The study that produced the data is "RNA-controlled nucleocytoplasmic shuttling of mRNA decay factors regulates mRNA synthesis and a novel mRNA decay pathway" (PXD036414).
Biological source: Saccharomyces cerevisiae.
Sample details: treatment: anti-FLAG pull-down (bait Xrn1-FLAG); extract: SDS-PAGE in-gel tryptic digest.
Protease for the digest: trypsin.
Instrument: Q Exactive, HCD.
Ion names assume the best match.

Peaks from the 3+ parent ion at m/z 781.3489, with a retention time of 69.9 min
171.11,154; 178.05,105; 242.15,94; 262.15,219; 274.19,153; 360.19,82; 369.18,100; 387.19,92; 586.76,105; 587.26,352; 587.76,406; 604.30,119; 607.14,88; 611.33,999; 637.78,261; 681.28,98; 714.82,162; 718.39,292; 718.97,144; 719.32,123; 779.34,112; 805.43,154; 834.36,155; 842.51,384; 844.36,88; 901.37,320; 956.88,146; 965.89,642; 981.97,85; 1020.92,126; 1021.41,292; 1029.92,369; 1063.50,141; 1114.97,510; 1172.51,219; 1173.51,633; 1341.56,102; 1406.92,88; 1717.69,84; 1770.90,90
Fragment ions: {"b2": 171.11, "y2": 274.19, "y5": 604.30, "y12^2+": 714.82, "y6": 719.32, "y13^2+": 779.34, "y7": 834.36, "y15^2+": 901.37, "y16-18^2+": 956.88, "y16^2+": 965.89, "y17-18^2+": 1020.92, "y17-17^2+": 1021.41, "y17^2+": 1029.92, "y9": 1063.50, "y19^2+": 1114.97}
Top candidate: IGLQEDEESYDTKDDSNEVR (secure)
Modifications: none | Calculated monoisotopic mass: 2341.0194 Da | Mass error: +2.4 ppm | Explained intensity: 40% | Bonds covered: 12 of 19 | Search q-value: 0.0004 | Protein match: RQC trigger complex subunit CUE3 (CUE3, P53137) | Measured neutral mass: 2341.025 Da